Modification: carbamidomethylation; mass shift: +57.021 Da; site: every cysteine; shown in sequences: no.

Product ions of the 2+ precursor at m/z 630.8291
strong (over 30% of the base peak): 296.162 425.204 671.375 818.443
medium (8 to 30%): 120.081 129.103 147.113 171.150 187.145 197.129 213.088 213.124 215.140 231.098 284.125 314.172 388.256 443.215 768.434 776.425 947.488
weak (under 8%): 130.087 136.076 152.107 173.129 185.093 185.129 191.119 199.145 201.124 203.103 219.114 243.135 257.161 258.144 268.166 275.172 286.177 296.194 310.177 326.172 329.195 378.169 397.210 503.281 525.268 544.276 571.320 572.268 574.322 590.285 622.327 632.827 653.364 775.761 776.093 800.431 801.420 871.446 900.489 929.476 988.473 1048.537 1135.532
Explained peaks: 147.113 = y(1), 275.172 = y(2), 388.256 = y(3), 503.281 = y(4), 574.322 = y(5), 671.375 = y(6), 818.443 = y(7), 947.488 = y(8), 1048.537 = y(9), 213.124 = b(2), 314.172 = b(3), 443.215 = b(4), 590.285 = b(5), 129.103 = y(1)-H2O, 130.087 = y(1)-NH3, 257.161 = y(2)-H2O, 258.144 = y(2)-NH3, 653.364 = y(6)-H2O, 800.431 = y(7)-H2O, 801.420 = y(7)-NH3, 929.476 = y(8)-H2O, 296.162 = b(3)-H2O, 425.204 = b(4)-H2O, 572.268 = b(5)-H2O, 185.129 = a(2), 286.177 = a(3), 187.145 = internal LT-CO, 197.129 = internal LT-H2O, 203.103 = internal TE-CO, 213.088 = internal TE-H2O, 215.140 = internal LT, 231.098 = internal TE, 284.125 = internal PAD, 378.169 = internal TEF, 397.210 = internal PADL, 525.268 = internal PADLQ, 120.081 = Imm-F
Rank 1: (ac)-GLTEFPADLQK [99%]
Modified residues: acetylation on the N-terminus
Monoisotopic mass: 1259.6398 Da
Share of listed intensity explained: 82%
Cleavages seen: 9 of 10
Precursor neutral mass: 1259.644 Da

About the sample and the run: Sample from Homo sapiens. Protease used: trypsin. Fragmentation mode: HCD.